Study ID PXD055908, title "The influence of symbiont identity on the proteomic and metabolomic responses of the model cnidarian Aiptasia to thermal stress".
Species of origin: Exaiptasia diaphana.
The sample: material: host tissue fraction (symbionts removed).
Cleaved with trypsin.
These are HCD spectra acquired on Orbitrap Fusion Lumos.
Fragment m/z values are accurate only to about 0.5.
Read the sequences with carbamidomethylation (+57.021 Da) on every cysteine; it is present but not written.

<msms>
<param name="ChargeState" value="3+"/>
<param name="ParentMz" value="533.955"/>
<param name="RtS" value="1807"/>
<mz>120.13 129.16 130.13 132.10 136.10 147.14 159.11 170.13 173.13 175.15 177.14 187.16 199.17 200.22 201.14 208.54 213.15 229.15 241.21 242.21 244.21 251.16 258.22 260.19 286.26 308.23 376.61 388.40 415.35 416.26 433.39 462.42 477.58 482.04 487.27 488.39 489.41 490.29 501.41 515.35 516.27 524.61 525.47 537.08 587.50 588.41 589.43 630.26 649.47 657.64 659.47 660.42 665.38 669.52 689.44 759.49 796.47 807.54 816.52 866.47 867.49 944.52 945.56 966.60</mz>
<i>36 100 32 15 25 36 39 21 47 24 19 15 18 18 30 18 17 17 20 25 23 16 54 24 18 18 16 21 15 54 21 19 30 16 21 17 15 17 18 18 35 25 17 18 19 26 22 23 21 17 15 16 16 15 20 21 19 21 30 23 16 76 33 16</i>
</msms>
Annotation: y1 175.15, y4 416.26, y5 487.27, y5++ 244.21, y6 588.41, y7 659.47, y10 944.52, y11++ 537.08, b2 286.26, b8-H2O++ 462.42, a2 258.22, b3 or y9-H2O++ 415.35, immonium W 159.11, y10 isotope 945.56
Candidate sequences:
  WVELKPSTATAPSGR (confidence 99%)
Modified residues: none
Formula: C71H114N20O22
Matched intensity: 28%
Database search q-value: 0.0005
Protein: Cytochrome b561 domain-containing protein (A0A913YFM5)
Position in protein: 580-594
Order not fixed by the main ion series: W1-V2, E3-L4, P6-T8, P12-G14